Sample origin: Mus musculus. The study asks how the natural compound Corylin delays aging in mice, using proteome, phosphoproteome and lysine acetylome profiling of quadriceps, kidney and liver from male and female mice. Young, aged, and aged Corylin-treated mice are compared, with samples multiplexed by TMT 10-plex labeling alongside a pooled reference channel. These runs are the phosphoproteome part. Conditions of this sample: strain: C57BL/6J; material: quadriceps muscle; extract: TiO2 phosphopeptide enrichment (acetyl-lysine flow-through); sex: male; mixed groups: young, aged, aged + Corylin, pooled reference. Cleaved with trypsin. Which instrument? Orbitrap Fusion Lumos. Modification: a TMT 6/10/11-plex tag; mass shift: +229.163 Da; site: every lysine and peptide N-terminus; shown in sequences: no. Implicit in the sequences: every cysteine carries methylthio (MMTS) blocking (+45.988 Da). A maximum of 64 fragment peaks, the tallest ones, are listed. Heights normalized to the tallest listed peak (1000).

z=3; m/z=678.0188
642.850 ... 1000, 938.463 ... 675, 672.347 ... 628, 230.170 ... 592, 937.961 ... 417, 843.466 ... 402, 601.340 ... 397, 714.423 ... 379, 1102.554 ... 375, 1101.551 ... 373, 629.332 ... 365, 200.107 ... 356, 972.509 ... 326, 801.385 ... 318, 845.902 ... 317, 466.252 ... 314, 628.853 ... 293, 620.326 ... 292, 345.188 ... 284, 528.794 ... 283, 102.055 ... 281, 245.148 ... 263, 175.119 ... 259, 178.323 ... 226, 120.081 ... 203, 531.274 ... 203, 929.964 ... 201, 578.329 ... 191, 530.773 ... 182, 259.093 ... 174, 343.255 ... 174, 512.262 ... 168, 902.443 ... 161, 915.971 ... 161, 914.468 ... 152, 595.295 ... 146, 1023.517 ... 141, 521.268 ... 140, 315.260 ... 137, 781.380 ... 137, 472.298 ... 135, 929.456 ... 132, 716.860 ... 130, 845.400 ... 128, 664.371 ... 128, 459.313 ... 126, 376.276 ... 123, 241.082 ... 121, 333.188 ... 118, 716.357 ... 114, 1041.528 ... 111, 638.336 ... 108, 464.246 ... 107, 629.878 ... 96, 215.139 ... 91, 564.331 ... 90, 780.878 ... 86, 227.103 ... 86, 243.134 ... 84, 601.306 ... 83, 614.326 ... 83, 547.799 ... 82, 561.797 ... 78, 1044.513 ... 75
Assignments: 175.119: y(1) +R, 333.188: y(3) +AS, 245.148: y(4)^2 +R, 345.188: y(6)^2 +AE, 466.252: y(8)^2 +IE, 530.773: y(9)^2 +E, 595.295: y(10)^2 +E, 716.357: y(12)^2 +LE, 780.878: y(13)^2 +E, 845.400: y(14)^2 +E, 343.255: b(1) +I, 472.298: b(2) +E, 601.340: b(3) +E, 714.423: b(4) +L, 843.466: b(5) +E, 972.509: b(6) +E, 1101.551: b(7) +E, 601.306: y(5)-NH3, 801.385: y(7)-NH3, 914.468: y(8)-NH3, 315.260: a(1), 672.347: precursor-NH3^3, 102.055: imm E, 230.170: intact tag, 531.274: y(9)^2+i, 716.860: y(12)^2+i, 781.380: y(13)^2+i, 1102.554: b(7)+i
What it could be:
* IEELEEEIEAERASR, 99%
PTMs: only the fixed ones; Formula: C82[13C]4H143N22[15N]O33; Explained intensity: 49%; Cleavages seen: 11 of 14; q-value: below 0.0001